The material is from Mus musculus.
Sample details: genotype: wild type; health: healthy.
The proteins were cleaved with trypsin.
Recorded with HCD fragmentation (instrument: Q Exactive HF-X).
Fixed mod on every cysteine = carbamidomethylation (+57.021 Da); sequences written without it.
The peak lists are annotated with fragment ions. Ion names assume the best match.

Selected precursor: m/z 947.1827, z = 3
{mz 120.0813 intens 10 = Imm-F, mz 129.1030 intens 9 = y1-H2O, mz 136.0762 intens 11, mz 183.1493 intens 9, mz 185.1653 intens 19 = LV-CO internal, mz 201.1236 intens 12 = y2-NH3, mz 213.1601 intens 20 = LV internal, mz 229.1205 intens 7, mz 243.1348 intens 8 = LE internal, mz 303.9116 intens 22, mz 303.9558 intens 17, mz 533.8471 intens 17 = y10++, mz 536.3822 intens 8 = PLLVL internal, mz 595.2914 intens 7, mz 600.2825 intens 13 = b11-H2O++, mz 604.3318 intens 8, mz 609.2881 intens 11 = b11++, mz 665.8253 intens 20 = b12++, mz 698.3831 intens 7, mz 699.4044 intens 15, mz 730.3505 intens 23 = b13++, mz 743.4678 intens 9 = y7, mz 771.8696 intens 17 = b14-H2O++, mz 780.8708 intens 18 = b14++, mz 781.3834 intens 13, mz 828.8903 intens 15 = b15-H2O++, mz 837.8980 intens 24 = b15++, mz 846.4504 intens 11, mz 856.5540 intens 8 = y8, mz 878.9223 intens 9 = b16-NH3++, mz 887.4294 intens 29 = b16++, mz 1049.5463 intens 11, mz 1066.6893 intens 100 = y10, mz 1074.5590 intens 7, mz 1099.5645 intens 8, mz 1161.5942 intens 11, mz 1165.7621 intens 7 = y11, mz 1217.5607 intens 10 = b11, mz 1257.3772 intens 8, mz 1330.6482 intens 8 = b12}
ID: KAVMDHVSDSFLETNVPLLVLIEAAK (0.90)
Modified residues: none
Elemental formula: C128H211N31O39S
Bonds covered: 8 of 25
Protein: Catenin alpha-1 (Ctnna1, P26231)
Protein positions: 384-409
Taxon: Mus musculus
Residues the ladder does not order: K1-F11, P17-L18, V20-K26